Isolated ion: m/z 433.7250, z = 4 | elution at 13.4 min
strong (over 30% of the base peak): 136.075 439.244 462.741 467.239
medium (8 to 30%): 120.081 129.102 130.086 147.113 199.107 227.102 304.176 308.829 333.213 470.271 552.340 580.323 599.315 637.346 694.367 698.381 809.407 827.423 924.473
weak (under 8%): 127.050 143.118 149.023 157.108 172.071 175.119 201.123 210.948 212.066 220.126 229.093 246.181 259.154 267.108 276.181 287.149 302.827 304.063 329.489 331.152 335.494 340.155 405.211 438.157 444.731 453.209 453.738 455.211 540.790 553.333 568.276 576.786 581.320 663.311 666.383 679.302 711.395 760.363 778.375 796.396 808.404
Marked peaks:
120.081,imm. F
129.102,y1-H2O
130.086,y1-NH3
136.075,imm. Y
147.113,y1
172.071,GN internal
199.107,PE-CO internal
227.102,PE internal
229.093,GGN internal
246.181,y2
267.108,EH internal
276.181,a2
287.149,b2-NH3
304.176,b2
308.829,y8³⁺
333.213,y3
405.211,y7-H2O²⁺
439.244,a3
453.209,VEHS internal
453.738,y8-H2O²⁺
455.211,PEVE internal
462.741,y8²⁺
467.239,b3
470.271,y4
568.276,y11-NH3²⁺
576.786,y11²⁺
580.323,b4
599.315,y5
637.346,b5
679.302,PEVEHS internal
694.367,b6
698.381,y6
808.404,b7
809.407,y7-H2O
827.423,y7
924.473,y8
Top candidate: RFYLGGNPEVEHSVK
Match confidence: 99%
Lower-ranked matches: -
Precursor error: -1.8 ppm
Matched intensity: 82%
Bonds covered: 13 of 14
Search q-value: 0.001
Precursor neutral mass: 1730.871 Da

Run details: Proteolysis: trypsin. Instrument and fragmentation method: Q Exactive HF, HCD.